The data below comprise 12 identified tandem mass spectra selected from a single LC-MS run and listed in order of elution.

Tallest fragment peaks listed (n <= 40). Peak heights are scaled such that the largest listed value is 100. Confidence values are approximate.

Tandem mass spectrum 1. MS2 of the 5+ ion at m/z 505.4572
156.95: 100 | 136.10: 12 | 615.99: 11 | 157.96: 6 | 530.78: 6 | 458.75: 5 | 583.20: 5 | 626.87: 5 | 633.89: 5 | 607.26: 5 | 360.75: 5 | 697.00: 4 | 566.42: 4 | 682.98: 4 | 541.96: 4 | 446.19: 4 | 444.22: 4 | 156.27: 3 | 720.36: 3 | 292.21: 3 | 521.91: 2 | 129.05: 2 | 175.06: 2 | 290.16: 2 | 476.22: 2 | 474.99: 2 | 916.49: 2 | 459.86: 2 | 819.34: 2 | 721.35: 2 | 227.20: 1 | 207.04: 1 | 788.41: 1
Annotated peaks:
m/z 136.10: Imm-Y
m/z 156.95: y1-H2O
m/z 175.06: y1
m/z 292.21: y5^2
m/z 360.75: y6^2
m/z 444.22: b4
m/z 446.19: y4
m/z 458.75: y8^2
m/z 583.20: y5
m/z 607.26: b5
m/z 615.99: y18^3
m/z 697.00: b13^2
m/z 720.36: y6
m/z 721.35: y6 13C
m/z 819.34: y7
m/z 916.49: y8
Top hit: SRLSYAGGRPPSYAGSPVHHAAER
Reliability: almost certain
Formula: C109H167N37O33
Mass error: -1.2 ppm
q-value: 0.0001
Taxon: Mus musculus
Residues whose order the peaks leave open: S1-S4, G7-Y13, A14-S16, A21-E23

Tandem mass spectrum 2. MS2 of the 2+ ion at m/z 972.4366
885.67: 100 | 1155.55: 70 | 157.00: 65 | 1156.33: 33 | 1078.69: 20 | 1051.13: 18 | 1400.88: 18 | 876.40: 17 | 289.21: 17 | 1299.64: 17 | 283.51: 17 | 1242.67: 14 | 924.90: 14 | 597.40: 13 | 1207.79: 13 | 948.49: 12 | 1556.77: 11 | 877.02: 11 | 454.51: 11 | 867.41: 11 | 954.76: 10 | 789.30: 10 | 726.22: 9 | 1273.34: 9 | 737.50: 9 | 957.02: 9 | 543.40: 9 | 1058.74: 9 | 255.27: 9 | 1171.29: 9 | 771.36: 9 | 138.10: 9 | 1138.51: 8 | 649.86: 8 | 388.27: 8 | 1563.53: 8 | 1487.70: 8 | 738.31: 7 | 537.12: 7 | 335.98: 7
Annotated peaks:
m/z 157.00: b2-H2O or y1-H2O
m/z 289.21: y3
m/z 388.27: y4
m/z 771.36: b10-H2O
m/z 789.30: b10
m/z 876.40: y20-H2O^2
m/z 885.67: y20^2
m/z 1058.74: y11
m/z 1138.51: y12-NH3
m/z 1155.55: y12
m/z 1242.67: y13
m/z 1299.64: y14
m/z 1400.88: y15
m/z 1487.70: y16
m/z 1556.77: b18
Top hit: SSPGGASTGSPGPGSQEDVGGR
Reliability: highly likely
Formula: C76H122N26O34
Mass error: -1.6 ppm
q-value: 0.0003
Taxon: Mus musculus
Residues whose order the peaks leave open: P3-A6, G12-D18, G20-R22

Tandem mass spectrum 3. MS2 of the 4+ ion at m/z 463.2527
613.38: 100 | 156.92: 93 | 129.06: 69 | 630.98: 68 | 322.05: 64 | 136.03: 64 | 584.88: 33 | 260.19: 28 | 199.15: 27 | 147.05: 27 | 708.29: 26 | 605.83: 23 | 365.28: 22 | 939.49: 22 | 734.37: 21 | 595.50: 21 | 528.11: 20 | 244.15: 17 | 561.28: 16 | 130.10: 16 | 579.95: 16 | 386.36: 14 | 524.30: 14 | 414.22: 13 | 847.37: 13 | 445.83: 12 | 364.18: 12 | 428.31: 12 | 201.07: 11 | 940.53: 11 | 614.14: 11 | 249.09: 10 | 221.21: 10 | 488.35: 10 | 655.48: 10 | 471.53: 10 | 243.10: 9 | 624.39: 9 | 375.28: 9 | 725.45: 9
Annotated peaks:
m/z 129.06: y1-H2O
m/z 147.05: y1
m/z 199.15: a2
m/z 243.10: y2-NH3
m/z 260.19: y2
m/z 375.28: y3
m/z 524.30: b5-NH3
m/z 579.95: y15^3
m/z 605.83: y10^2
m/z 655.48: y11^2
m/z 734.37: y6
m/z 847.37: y7
Top hit: LLGKEVPEHITEEDLK
Reliability: almost certain
Formula: C82H136N20O28
Mass error: -0.9 ppm
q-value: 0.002
Taxon: Mus musculus
Residues whose order the peaks leave open: L2-E5, P7-H9, T11-E13

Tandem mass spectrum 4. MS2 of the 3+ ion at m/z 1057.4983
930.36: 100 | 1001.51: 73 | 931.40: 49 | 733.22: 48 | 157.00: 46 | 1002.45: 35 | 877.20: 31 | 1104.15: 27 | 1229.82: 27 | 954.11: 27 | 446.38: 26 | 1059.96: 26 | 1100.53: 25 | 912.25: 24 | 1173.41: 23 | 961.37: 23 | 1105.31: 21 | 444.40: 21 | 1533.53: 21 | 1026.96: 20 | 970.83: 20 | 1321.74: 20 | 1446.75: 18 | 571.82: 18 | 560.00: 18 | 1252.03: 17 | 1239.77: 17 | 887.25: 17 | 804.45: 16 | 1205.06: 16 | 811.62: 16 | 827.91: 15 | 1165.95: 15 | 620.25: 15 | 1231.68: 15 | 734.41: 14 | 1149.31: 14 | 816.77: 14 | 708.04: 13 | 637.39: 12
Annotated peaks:
m/z 446.38: y4
m/z 620.25: b6
m/z 733.22: b7
m/z 734.41: b7 13C
m/z 912.25: y9-H2O
m/z 930.36: y9
m/z 931.40: y9 13C
m/z 961.37: b20-H2O^2
m/z 970.83: b20^2
m/z 1001.51: y10
m/z 1002.45: y10 13C
m/z 1026.96: b21-H2O^2
m/z 1100.53: y11
m/z 1231.68: y12
m/z 1446.75: y14 or b15-NH3
m/z 1533.53: y15
Top hit: ITSSCKIPSVTSGTTSSSNTMVAPTDGNPDSK
Reliability: highly likely
Formula: C128H216N36O53S2
Mass error: -0.8 ppm
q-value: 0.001
Taxon: Mus musculus
Residues whose order the peaks leave open: I1-K6, P8-S17, S18-T20, P24-N28, P29-K32

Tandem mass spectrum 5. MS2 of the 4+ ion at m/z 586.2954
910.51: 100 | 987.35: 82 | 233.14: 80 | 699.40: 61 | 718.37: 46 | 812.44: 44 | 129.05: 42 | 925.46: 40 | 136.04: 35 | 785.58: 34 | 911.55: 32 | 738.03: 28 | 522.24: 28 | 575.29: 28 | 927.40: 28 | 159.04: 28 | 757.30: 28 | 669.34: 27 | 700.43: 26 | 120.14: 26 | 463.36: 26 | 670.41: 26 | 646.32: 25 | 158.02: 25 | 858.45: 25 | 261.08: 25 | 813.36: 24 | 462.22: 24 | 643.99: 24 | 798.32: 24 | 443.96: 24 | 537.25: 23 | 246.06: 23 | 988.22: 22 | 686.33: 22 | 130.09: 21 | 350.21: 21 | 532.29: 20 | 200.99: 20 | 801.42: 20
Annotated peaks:
m/z 129.05: y1-H2O
m/z 246.06: b2
m/z 350.21: y6^2
m/z 463.36: y8^2
m/z 537.25: b10^2
m/z 643.99: b12-H2O^2
m/z 699.40: y6
m/z 700.43: y6 13C
m/z 738.03: y20^3
m/z 801.42: b7-NH3
m/z 812.44: y7
m/z 813.36: y7 13C
m/z 925.46: y8
Top hit: MNASERELAACQLLISQHEAK
Reliability: highly likely
Formula: C97H164N30O33S2
Mass error: +0.3 ppm
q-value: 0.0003
Residues whose order the peaks leave open: A3-A10, C11-L13, S16-K21

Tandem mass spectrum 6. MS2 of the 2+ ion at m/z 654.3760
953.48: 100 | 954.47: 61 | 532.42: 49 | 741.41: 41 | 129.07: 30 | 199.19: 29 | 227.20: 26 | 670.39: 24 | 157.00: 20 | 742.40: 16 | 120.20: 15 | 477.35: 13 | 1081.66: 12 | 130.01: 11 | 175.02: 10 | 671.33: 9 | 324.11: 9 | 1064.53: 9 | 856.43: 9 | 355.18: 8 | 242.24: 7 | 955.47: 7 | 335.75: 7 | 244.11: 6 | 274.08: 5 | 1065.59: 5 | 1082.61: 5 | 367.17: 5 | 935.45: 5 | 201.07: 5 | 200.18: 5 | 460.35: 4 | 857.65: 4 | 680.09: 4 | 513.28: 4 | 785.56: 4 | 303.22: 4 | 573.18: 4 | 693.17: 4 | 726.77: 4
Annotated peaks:
m/z 157.00: y1-H2O
m/z 175.02: y1
m/z 199.19: a2
m/z 227.20: b2
m/z 274.08: y2
m/z 335.75: y5^2
m/z 355.18: b3
m/z 460.35: y3
m/z 477.35: y8^2
m/z 532.42: y9-H2O^2
m/z 573.18: y4
m/z 670.39: y5
m/z 671.33: y5 13C
m/z 741.41: y6
m/z 742.40: y6 13C
m/z 856.43: y7
m/z 935.45: y8-H2O
m/z 953.48: y8
m/z 954.47: y8 13C
m/z 1064.53: y9-NH3
m/z 1065.59: y9-NH3 13C
m/z 1081.66: y9
m/z 1082.61: y9 13C
Top hit: ILQPDAPLWVR
Reliability: almost certain
Formula: C62H98N16O15
Mass error: -1.8 ppm
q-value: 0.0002
Taxon: Mus musculus
Residues whose order the peaks leave open: none

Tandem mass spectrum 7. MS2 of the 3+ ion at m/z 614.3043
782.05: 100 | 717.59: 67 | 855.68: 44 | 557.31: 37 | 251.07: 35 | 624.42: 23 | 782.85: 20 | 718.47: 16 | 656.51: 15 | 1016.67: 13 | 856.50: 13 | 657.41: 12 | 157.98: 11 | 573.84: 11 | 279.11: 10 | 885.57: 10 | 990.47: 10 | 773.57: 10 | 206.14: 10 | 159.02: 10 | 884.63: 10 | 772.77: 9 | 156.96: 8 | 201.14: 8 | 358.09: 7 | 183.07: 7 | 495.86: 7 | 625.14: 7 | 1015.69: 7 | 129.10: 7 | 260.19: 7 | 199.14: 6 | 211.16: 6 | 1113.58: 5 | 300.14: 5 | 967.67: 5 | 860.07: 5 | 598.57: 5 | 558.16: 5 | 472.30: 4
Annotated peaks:
m/z 156.96: y1-H2O
m/z 157.98: y1-NH3
m/z 251.07: a2
m/z 279.11: b2
m/z 495.86: y8^2
m/z 573.84: y9^2
m/z 624.42: y10^2
m/z 717.59: y11^2
m/z 782.05: y12^2
m/z 855.68: y13^2
m/z 990.47: y8
Top hit: MFEWTRPQQLVCFR
Reliability: highly likely
Formula: C84H125N23O20S2
Mass error: -0.1 ppm
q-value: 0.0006
Taxon: Mus musculus
Residues whose order the peaks leave open: P7-R14

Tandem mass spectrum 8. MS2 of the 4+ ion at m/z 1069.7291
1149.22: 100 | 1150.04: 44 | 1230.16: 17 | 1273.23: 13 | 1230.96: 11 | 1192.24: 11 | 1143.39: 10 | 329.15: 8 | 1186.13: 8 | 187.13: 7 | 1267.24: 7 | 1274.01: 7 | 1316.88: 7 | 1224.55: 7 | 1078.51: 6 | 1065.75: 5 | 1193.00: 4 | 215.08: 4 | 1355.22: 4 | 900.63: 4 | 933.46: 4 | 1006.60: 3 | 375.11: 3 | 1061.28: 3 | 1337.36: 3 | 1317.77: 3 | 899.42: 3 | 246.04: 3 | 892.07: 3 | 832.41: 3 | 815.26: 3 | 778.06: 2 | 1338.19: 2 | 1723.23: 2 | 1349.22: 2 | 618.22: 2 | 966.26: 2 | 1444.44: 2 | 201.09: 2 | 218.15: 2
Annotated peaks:
m/z 187.13: a2
m/z 215.08: b2
m/z 329.15: b3
m/z 778.06: y13^2
m/z 815.26: b7-NH3
m/z 832.41: b7
m/z 892.07: y23^3
m/z 899.42: y7
m/z 1078.51: y28^3
m/z 1149.22: y30^3
m/z 1186.13: y31-H2O^3 or y20^2
m/z 1192.24: y31^3
m/z 1230.16: y32^3
m/z 1316.88: y34^3
m/z 1337.36: y23^2
m/z 1444.44: y25^2
Top hit: TLNMENEPDSEEVDEATRPNGDYDTELQALHEMVQQK
Reliability: highly likely
Formula: C176H275N49O71S2
Mass error: +0.4 ppm
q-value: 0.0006
Taxon: Mus musculus
Residues whose order the peaks leave open: T1-L2, M4-E5, P8-D9, S10-E12, V13-D14, E15-D24, T25-L30, H31-K37

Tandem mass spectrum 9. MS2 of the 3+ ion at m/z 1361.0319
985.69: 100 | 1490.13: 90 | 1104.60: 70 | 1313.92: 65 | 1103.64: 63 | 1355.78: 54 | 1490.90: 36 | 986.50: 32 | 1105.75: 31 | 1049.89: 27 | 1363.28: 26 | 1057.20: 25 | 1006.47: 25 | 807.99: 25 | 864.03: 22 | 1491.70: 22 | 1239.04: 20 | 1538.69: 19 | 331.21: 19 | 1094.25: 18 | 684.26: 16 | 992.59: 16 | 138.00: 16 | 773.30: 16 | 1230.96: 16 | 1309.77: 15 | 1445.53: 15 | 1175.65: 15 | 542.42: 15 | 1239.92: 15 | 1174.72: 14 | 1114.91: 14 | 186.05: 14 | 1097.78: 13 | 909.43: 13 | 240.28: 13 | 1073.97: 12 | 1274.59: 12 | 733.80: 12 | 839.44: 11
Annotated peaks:
m/z 331.21: y3
m/z 684.26: b12^2 or b6-NH3
m/z 733.80: b13^2
m/z 864.03: b15^2
m/z 909.43: y9
m/z 985.69: y21^2
m/z 992.59: b17^2 or y29^3
m/z 1006.47: y10
m/z 1049.89: y22^2
m/z 1103.64: y11
m/z 1174.72: y12
m/z 1239.04: b22^2
m/z 1274.59: b23^2
m/z 1490.13: b28^2
m/z 1538.69: b29^2
Top hit: RQAFTPSSTMMEVFLQEKPPAVATSTAAPPPPSSPLPSK
Reliability: highly likely
Formula: C182H290N46O56S2
Mass error: +0.9 ppm
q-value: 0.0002
Residues whose order the peaks leave open: R1-V13, F14-L15, Q16-E17, P19-V22, T24-A27, P31-L36, P37-K39

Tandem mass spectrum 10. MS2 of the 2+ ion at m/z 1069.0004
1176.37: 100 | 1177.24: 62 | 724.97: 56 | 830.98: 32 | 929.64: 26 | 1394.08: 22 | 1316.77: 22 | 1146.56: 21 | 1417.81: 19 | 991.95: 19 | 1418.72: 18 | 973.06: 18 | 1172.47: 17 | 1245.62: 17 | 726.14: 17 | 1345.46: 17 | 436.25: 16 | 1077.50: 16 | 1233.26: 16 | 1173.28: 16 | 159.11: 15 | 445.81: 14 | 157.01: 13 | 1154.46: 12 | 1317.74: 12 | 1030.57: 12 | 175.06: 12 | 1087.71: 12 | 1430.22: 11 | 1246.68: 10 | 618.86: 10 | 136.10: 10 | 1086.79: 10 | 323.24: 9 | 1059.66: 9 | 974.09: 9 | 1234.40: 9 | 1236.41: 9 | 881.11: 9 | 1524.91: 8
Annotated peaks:
m/z 175.06: a2
m/z 1146.56: y10
m/z 1245.62: y11
m/z 1246.68: y11 13C
m/z 1316.77: y12
m/z 1317.74: y12 13C
m/z 1417.81: y13
m/z 1418.72: y13 13C
Top hit: AMSDDTVTAVCCTLHEVITK
Reliability: highly likely
Formula: C88H149N23O32S3
Mass error: -1.8 ppm
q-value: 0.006
Taxon: Mus musculus
Residues whose order the peaks leave open: A1-V7, C11-K20

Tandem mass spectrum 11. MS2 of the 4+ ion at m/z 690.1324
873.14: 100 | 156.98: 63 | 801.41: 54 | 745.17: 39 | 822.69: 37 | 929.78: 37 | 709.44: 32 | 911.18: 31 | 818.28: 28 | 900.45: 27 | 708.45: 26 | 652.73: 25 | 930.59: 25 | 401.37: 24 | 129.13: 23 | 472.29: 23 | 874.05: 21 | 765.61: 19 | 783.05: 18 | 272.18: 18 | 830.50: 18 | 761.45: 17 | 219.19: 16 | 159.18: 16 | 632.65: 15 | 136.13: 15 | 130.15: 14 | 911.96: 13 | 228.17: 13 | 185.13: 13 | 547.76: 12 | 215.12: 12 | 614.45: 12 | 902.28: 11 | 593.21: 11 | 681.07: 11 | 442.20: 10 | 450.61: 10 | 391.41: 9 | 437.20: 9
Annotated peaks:
m/z 129.13: y1-H2O
m/z 401.37: b7^2
m/z 708.45: y13^2
m/z 801.41: b7
m/z 822.69: y15^2 or b15^2
m/z 873.14: y16^2
m/z 900.45: b8
m/z 929.78: y17^2
Top hit: TAHSFEQVLTDITEAIKLETGVVKK
Reliability: highly likely
Formula: C123H205N31O40
Mass error: +1.6 ppm
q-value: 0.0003
Taxon: Mus musculus
Residues whose order the peaks leave open: T1-Q7, T10-I12, T13-K25

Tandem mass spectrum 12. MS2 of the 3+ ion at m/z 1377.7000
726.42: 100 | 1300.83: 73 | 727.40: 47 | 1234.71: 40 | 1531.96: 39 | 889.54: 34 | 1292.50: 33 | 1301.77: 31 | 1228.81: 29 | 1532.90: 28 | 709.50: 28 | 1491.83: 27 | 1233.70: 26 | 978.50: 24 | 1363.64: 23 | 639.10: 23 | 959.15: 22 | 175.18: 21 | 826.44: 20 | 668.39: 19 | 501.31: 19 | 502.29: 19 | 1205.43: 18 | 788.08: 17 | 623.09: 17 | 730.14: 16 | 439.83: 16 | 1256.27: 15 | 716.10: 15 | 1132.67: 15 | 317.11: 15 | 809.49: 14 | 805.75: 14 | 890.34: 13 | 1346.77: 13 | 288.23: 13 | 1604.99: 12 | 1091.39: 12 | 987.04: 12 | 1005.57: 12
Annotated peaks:
m/z 175.18: y1
m/z 288.23: y2
m/z 317.11: b3
m/z 501.31: y5
m/z 709.50: y7-NH3
m/z 726.42: y7
m/z 727.40: y7 13C
m/z 889.54: y8
m/z 987.04: y18^2
m/z 1132.67: y10
m/z 1233.70: y11
m/z 1234.71: b11
m/z 1300.83: y24^2
m/z 1491.83: y13
m/z 1531.96: b14
m/z 1532.90: b14 13C
m/z 1604.99: y14
Top hit: NSDLSPELLHQALLPLTSDNGPLTLEETQDYPQGGVLR
Reliability: highly likely
Formula: C180H288N48O63
Mass error: -0.6 ppm
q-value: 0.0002
Taxon: Mus musculus
Residues whose order the peaks leave open: N1-D3, L4-Q11, A12-L14, P15-N20, G21-T24, Q29-D30, P32-Q33, G34-V36

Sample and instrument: The specimen is from Mus musculus. Conditions of this sample: strain: Swiss; material: brain synaptic membrane fraction; time: postnatal day 15. The protease here was trypsin. Precursors were fragmented using HCD; instrument: Orbitrap Fusion. Fragment m/z values are accurate only to about 0.5.